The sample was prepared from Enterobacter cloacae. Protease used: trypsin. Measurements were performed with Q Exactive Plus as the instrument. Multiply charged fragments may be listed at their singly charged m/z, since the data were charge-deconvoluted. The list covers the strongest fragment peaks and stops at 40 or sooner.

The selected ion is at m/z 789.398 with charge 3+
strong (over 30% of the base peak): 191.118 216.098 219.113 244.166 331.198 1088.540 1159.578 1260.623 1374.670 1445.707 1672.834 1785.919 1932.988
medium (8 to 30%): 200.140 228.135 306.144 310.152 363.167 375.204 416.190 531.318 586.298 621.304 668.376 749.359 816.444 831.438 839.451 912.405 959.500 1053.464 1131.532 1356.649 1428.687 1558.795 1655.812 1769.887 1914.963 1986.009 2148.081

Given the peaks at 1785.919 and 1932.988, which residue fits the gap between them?
gap=147.069; residue=phenylalanine (F); residue mass=147.068

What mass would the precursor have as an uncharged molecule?
With 1.00728 as the proton mass, (m/z − 1.00728) × 3 = 2365.172 Da.

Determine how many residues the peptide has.
The peptide has 21 residues.

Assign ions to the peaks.
244.166 (y(2) +PK), 331.198 (y(3) +S), 531.318 (y(5) +SI), 668.376 (y(6) +H), 831.438 (y(7) +Y), 959.500 (y(8) +Q), 1088.540 (y(9) +E), 1159.578 (y(10) +A), 1260.623 (y(11) +T), 1374.670 (y(12) +N), 1445.707 (y(13) +A), 1558.795 (y(14) +L), 1672.834 (y(15) +N), 1785.919 (y(16) +L), 1932.988 (y(17) +F), 2148.081 (y(19) +SQ), 219.113 (b(2) +AF), 306.144 (b(3) +S), 1356.649 (y(12)-18), 1428.687 (y(13)-17), 1655.812 (y(15)-17), 1914.963 (y(17)-18), 416.190 (b(4)-18), 191.118 (a(2)), 200.140 (int LN-28), 216.098 (int SQ), 228.135 (int LN), 363.167 (int FSQ), 375.204 (int FLN)

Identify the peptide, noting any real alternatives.
1. AFSQFLNLANTAEQYHSISPK 99%

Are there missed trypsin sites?
No site was missed.

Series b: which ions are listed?
b2 and b3.

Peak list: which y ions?
y2, y3, y5, y6, y7, y8, y9, y10, y11, y12, y13, y14, y15, y16, y17 and y19.

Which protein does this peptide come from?
Phosphoenolpyruvate carboxylase (ppc, A0ABD0BIV7), residues 74 to 94.